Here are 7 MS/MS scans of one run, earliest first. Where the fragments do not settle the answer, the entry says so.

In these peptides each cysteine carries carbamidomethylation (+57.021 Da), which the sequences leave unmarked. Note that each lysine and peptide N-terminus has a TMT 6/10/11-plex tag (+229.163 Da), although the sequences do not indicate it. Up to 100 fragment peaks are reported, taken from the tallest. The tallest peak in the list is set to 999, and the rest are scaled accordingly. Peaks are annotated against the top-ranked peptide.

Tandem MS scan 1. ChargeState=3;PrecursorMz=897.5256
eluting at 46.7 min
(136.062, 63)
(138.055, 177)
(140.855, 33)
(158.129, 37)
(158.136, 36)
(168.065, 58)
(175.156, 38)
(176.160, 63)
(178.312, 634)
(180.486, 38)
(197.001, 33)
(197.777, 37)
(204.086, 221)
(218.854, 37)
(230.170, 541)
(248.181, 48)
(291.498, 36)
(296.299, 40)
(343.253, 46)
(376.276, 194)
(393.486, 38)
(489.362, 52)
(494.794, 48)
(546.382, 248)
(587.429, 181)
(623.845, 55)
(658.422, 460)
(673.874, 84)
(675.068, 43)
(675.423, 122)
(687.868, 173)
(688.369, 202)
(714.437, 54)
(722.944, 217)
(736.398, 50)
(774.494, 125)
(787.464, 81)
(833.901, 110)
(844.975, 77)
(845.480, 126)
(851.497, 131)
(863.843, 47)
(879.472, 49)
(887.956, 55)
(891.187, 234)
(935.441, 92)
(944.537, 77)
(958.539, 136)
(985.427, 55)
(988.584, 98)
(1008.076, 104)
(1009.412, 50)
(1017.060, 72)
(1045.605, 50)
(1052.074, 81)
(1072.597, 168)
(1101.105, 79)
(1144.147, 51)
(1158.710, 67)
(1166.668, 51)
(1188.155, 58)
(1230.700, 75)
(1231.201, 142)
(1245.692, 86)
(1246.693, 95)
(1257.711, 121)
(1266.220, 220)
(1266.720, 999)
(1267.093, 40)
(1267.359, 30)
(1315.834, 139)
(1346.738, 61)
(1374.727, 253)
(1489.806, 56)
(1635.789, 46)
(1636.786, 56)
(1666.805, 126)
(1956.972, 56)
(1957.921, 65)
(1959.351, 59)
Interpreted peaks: 230.170 intact tag | 376.276 y(1) | 489.362 y(2) | 494.794 b(6)++ | 546.382 y(3) | 587.429 b(1) | 658.422 y(8)++ | 675.423 y(4) | 687.868 b(10)++ | 688.369 b(10)++ M+1 | 714.437 y(9)-NH3++ | 722.944 y(9)++ | 736.398 b(11)++ | 774.494 y(5) | 787.464 y(10)++ | 851.497 y(12)++ | 891.187 p-H2O+++ | 958.539 b(13)++ | 988.584 b(6) | 1008.076 b(14)++ | 1045.605 b(7) | 1052.074 y(17)++ | 1072.597 b(15)++ | 1101.105 b(16)++ | 1245.692 b(9) | 1246.693 b(9) M+1 | 1315.834 y(8) | 1346.738 a(10) | 1374.727 b(10)
Potential peptides:
- KAGSGEGAEEPSKVEGLK via the M+1 peak (firm, 99%)

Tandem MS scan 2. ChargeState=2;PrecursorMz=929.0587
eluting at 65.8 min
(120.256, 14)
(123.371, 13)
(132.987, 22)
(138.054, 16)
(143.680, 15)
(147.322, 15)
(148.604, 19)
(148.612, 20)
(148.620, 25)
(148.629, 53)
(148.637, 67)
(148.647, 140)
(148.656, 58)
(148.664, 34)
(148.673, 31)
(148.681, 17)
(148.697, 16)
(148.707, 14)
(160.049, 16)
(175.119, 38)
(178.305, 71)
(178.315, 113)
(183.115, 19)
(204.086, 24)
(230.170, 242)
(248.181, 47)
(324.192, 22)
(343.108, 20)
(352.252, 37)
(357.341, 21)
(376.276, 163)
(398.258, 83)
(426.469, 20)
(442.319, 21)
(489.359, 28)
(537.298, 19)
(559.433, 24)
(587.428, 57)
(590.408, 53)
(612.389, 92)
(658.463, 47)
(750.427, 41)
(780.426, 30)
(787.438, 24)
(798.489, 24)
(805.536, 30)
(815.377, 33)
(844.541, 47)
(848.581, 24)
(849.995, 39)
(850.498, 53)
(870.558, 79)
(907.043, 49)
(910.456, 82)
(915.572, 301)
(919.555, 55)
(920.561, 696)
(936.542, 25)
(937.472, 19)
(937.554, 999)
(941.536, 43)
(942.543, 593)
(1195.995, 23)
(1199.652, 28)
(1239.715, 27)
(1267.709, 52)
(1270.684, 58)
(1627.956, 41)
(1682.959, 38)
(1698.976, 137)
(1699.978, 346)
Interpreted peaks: 230.170 intact tag | 376.276 y(1) | 489.359 y(2) | 559.433 a(1) | 587.428 b(1) | 590.408 y(3) | 658.463 b(2) | 805.536 b(3) | 920.561 b(4) | 937.554 y(6) | 1199.652 y(8) | 1239.715 a(7) | 1267.709 b(7) | 1270.684 y(9)
Potential peptides:
- KAFDPVETIK with a sodium ion in place of a proton (+21.982 Da); the site is not settled (good, 90%)

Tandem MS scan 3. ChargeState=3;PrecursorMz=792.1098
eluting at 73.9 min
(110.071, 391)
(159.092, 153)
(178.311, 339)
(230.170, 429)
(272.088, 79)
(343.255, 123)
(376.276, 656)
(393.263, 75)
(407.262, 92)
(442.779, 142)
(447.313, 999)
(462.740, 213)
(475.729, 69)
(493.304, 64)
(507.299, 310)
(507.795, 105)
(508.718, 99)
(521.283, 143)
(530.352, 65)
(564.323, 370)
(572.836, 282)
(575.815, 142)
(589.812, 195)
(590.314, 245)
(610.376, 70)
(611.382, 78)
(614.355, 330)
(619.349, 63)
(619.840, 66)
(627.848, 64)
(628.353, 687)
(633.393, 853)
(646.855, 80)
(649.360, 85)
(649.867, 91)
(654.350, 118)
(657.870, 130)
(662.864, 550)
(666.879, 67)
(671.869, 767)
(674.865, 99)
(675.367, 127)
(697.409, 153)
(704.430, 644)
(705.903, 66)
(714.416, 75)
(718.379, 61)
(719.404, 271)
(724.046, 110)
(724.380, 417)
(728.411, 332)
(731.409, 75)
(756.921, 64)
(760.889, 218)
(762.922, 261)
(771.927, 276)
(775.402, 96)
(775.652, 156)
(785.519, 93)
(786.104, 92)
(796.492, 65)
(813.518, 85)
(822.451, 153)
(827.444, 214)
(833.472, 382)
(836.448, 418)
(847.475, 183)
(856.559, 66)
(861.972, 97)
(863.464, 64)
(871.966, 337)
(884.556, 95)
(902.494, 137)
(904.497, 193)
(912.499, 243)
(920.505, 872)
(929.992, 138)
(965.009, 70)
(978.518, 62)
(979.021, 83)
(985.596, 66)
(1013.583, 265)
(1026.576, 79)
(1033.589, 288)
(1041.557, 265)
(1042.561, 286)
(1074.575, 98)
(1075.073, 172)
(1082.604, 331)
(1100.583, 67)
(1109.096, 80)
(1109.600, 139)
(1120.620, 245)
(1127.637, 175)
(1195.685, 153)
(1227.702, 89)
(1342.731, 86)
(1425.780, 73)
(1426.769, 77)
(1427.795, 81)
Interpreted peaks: 110.071 H immonium | 230.170 intact tag | 343.255 b(1) | 376.276 y(1) | 447.313 y(2) | 521.283 b(7)++ | 589.812 b(8)++ | 590.314 b(8)++ M+1 | 610.376 y(3) | 611.382 y(3) M+1 | 657.870 y(10)-H2O++ | 666.879 y(10)++ | 674.865 b(10)++ | 675.367 b(10)++ M+1 | 697.409 y(4) | 731.409 b(11)++ | 847.475 b(5) | 904.497 b(6) | 912.499 y(6) | 1041.557 b(7) | 1042.561 b(7) M+1 | 1082.604 y(8) | 1195.685 y(9)
Potential peptides:
- IFLEDGHHIGISQSYAK via the M+1 peak (firm, 99%)

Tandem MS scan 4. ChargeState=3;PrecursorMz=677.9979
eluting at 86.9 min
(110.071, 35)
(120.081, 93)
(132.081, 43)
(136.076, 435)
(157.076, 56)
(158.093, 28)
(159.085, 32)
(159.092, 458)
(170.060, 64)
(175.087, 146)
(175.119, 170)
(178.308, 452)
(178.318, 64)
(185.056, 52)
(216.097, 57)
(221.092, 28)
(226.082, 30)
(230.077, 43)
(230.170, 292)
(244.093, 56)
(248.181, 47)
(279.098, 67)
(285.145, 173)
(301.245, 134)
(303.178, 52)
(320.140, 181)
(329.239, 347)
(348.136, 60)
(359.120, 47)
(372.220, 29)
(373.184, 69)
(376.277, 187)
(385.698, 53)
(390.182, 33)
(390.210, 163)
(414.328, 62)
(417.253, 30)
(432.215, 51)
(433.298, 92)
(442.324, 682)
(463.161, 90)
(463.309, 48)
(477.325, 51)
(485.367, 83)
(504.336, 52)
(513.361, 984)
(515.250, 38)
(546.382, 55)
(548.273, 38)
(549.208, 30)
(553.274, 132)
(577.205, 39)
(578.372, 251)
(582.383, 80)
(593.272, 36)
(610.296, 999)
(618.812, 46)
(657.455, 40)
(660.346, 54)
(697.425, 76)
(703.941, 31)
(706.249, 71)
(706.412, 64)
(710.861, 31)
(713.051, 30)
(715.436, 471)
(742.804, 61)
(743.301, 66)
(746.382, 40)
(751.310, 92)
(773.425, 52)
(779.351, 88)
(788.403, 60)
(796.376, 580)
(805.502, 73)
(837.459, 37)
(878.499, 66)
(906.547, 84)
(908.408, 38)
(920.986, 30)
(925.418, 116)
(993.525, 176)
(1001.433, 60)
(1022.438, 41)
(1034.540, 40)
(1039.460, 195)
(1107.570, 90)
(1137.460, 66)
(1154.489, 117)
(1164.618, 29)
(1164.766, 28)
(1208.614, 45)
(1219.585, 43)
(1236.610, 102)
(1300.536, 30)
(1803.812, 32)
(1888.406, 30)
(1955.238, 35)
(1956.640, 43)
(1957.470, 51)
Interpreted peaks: 136.076 Y immonium | 158.093 y(1)-NH3 | 159.092 W immonium | 175.119 y(1) | 216.097 SQ internal | 221.092 GY internal | 226.082 NE-H2O internal | 230.077 DN internal | 230.170 intact tag | 244.093 NE internal | 279.098 YD internal | 301.245 a(1) | 303.178 y(2) | 329.239 b(1) | 359.120 DNE internal | 373.184 y(3)-NH3 | 390.182 y(6)-NH3++ | 390.210 y(3) | 414.328 a(2) | 442.324 b(2) | 485.367 a(3) | 513.361 b(3) | 553.274 y(4) | 593.272 y(5)-NH3 | 610.296 y(5) | 697.425 b(4)-H2O | 715.436 b(4) | 751.310 y(11)-H2O++ | 779.351 y(6)-NH3 | 796.376 y(6) | 878.499 b(5) | 925.418 y(7) | 993.525 b(6) | 1022.438 y(8)-NH3 | 1039.460 y(8) | 1107.570 b(7) | 1137.460 y(9)-NH3 | 1154.489 y(9) | 1208.614 a(8) | 1219.585 b(8)-NH3 | 1236.610 b(8) | 1300.536 y(10)-NH3
Potential peptides:
- VIAW(+15.99)YDNEWGYSQR (good, 90%)

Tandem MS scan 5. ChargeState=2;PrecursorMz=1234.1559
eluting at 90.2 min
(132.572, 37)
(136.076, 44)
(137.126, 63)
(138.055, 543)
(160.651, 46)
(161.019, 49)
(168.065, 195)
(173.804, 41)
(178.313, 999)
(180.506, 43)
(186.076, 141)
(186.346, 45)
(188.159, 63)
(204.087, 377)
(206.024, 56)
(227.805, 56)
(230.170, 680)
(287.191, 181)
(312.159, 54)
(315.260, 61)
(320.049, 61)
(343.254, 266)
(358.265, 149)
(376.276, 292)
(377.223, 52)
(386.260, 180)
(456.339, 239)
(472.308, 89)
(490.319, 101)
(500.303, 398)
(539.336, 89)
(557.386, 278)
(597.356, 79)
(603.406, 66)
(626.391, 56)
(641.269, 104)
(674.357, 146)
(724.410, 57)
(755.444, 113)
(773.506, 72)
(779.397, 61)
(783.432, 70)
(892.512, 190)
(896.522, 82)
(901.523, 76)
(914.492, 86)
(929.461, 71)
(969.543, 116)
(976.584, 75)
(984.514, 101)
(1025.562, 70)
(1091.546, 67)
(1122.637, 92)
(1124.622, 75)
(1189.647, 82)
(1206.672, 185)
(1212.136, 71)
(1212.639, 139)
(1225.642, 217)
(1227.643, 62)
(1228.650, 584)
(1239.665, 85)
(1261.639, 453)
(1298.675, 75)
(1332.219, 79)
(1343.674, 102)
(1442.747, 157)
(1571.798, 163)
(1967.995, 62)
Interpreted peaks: 136.076 Y immonium | 230.170 intact tag | 287.191 b(1) | 358.265 a(2) | 376.276 y(1) | 386.260 b(2) | 472.308 a(3) | 500.303 b(3) | 539.336 y(2) | 597.356 b(4) | 724.410 y(4) | 755.444 a(5) | 783.432 b(5) | 892.512 y(6) | 896.522 b(6) | 984.514 y(16)++ | 1025.562 b(7) | 1124.622 b(8) | 1189.647 y(10)-NH3 | 1206.672 y(10) | 1225.642 p-NH3++ | 1261.639 b(9) | 1343.674 y(11) | 1442.747 y(12) | 1571.798 y(13) | 1967.995 y(16)
Potential peptides:
- GVNPWIEVDGGVTPANAYK + a sodium ion in place of a proton (+21.982 Da) (site open) (good, 90%)

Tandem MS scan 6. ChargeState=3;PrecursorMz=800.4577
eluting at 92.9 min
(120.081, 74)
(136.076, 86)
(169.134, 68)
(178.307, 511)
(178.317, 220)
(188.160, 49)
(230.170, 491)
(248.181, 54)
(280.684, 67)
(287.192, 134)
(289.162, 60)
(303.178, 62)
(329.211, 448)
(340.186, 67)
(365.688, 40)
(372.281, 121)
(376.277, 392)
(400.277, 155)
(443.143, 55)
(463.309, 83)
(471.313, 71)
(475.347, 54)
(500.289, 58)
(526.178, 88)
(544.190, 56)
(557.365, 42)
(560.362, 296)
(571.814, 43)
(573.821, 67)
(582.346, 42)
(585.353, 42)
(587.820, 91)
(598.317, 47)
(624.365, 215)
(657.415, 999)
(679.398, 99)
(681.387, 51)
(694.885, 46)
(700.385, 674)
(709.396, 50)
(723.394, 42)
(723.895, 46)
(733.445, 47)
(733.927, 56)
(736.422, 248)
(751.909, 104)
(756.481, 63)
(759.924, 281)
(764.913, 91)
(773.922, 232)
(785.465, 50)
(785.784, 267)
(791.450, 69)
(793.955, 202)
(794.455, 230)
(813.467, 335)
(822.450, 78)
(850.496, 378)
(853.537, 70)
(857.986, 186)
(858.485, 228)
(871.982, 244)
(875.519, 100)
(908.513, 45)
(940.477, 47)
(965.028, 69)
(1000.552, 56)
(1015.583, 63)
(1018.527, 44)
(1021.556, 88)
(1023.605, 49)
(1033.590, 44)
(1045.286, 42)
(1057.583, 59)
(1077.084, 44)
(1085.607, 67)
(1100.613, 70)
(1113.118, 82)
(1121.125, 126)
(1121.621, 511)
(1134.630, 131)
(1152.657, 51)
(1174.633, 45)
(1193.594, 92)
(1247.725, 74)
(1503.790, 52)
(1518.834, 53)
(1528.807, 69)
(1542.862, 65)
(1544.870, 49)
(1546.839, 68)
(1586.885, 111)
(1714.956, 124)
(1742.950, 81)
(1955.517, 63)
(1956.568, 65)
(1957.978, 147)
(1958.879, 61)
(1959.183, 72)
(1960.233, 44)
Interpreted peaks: no assignments
Potential peptides: unassigned

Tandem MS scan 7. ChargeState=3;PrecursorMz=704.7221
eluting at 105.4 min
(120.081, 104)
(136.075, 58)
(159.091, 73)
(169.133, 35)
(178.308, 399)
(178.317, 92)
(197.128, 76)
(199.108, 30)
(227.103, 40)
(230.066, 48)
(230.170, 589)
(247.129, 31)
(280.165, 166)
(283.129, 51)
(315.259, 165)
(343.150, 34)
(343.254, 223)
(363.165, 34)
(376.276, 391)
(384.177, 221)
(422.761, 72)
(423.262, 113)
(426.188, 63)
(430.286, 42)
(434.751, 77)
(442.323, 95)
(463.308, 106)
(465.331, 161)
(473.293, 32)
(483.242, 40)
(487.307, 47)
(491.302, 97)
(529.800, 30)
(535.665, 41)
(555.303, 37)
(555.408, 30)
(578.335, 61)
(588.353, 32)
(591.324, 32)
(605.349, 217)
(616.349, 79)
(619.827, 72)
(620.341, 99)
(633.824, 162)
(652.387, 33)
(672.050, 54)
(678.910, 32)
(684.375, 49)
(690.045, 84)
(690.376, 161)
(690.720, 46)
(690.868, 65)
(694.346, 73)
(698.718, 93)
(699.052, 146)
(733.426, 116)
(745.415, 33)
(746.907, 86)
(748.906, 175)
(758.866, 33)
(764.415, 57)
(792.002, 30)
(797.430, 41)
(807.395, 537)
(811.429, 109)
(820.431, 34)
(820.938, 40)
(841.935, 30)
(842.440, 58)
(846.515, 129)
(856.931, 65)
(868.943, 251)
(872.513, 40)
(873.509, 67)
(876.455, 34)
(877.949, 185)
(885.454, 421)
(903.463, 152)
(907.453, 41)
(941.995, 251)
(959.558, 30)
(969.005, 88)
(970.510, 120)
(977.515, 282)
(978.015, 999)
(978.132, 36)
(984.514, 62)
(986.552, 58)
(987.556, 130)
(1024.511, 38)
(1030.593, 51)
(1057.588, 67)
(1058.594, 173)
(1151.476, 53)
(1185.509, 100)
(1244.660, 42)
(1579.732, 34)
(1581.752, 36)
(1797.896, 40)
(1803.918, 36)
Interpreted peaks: 230.170 intact tag | 315.259 a(1) | 343.254 b(1) | 376.276 y(1) | 430.286 b(2) | 473.293 y(2)-H2O | 487.307 b(3) | 491.302 y(2) | 588.353 a(4) | 605.349 y(8)++ | 616.349 b(4) | 620.341 y(3) | 698.718 p-H2O+++ | 699.052 p-H2O+++ M+1 | 733.426 y(4) | 748.906 y(11)++ | 841.935 y(13)++ | 842.440 y(13)++ M+1 | 846.515 y(5) | 876.455 y(14)-H2O++ | 885.454 y(14)++ | 903.463 b(7) | 984.514 b(8)-H2O
Potential peptides:
- ISGETGEVLELLEDK and a sodium ion in place of a proton (+21.982 Da), position not fixed by the fragments (good, 90%)

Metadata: Sample origin: Arabidopsis thaliana. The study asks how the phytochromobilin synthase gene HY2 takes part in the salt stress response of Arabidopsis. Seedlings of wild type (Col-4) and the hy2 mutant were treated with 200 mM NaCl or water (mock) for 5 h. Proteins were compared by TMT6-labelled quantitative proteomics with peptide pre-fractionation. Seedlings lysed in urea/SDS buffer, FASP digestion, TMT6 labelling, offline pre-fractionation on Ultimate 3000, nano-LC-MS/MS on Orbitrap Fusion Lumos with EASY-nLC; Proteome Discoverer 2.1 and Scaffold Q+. Sample conditions: strain: Col-4; material: seedlings; genotype: wild type; medium: half-strength Murashige and Skoog, 1% sucrose, agar; fraction: 5. Digestion: trypsin. Acquired on Orbitrap Fusion Lumos with HCD.